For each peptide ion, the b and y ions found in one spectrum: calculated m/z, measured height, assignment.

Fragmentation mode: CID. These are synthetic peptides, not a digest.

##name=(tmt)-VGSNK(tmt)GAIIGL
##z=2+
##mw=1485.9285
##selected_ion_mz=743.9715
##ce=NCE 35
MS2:
329.239,0.040 b1+
386.260,0.010 b2+
473.292,0.060 b3+
501.311,0.070 b6++
536.829,0.620 b7++
579.856,0.260 y10++
587.335,0.020 b4+
593.371,1.000 b8++
649.913,0.890 b9++
678.424,0.230 b10++
900.608,0.020 y7+
944.593,0.010 b5+
1001.614,0.010 b6+
1014.651,0.020 y8+
1072.651,0.030 b7+
1101.683,0.010 y9+
1158.704,0.090 y10+
1185.736,0.020 b8+

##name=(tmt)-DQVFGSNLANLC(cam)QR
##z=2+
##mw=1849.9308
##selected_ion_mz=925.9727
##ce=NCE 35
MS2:
303.178,0.030 y2+
345.197,0.490 b1+
463.208,0.100 y3+
473.256,0.610 b2+
572.324,0.610 b3+
576.292,0.110 y4+
689.848,0.010 y12++
690.335,0.240 y5+
719.393,0.500 b4+
761.372,0.280 y6+
776.414,0.180 b5+
863.446,0.160 b6+
874.456,0.180 y7+
977.489,0.300 b7+
988.499,0.170 y8+
1075.531,0.200 y9+
1090.573,0.280 b8+
1132.553,0.750 y10+
1161.610,0.320 b9+
1275.653,0.240 b10+
1279.621,1.000 y11+
1378.690,0.290 y12+
1388.737,0.210 b11+
1506.748,0.510 y13+
1548.768,0.080 b12+
1676.826,0.120 b13+

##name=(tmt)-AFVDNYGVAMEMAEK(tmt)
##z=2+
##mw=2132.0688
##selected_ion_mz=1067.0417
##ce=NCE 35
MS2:
301.207,0.040 b1+
376.276,0.240 y1+
448.276,0.260 b2+
505.318,0.130 y2+
519.762,0.040 y7++
547.344,0.210 b3+
576.355,0.140 y3+
662.371,1.000 b4+
679.338,0.020 y10++
707.396,0.250 y4+
776.414,0.260 b5+
836.439,0.170 y5+
916.942,0.010 y14++
939.477,0.360 b6+
967.479,0.260 y6+
996.499,0.230 b7+
1038.516,0.580 y7+
1095.567,0.350 b8+
1137.584,0.110 y8+
1166.604,0.280 b9+
1194.606,0.460 y9+
1297.645,0.100 b10+
1357.669,0.210 y10+
1426.687,0.170 b11+
1471.712,0.800 y11+
1557.728,0.090 b12+
1586.739,0.220 y12+
1628.765,0.070 b13+
1685.808,0.080 y13+
1757.808,0.140 b14+
1832.876,0.090 y14+

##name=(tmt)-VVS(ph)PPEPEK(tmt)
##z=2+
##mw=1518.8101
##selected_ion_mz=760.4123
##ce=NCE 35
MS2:
329.239,0.070 b1+
376.276,0.110 y1+
428.307,0.060 b2+
463.263,0.010 y6++
595.305,0.020 b3+
602.371,0.180 y3+
731.414,0.020 y4+
828.466,0.020 y5+
918.453,0.070 b6+
925.519,1.000 y6+
1092.518,0.020 y7+
1144.549,0.030 b8+
1191.586,0.020 y8+

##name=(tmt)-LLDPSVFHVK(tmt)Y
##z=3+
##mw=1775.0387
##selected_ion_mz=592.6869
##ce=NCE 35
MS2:
343.254,0.020 b1+
388.237,0.180 y4++
456.338,0.010 b2+
461.771,0.140 y5++
511.305,0.040 y6++
539.339,0.570 y2+
554.821,0.030 y7++
569.827,0.440 b8++
571.365,1.000 b3+
603.348,0.560 y8++
619.361,0.130 b9++
638.407,0.370 y3+
668.418,0.020 b4+
717.403,0.020 y10++
755.450,0.060 b5+
775.466,0.220 y4+
854.518,0.180 b6+
922.535,0.080 y5+
1001.587,0.210 b7+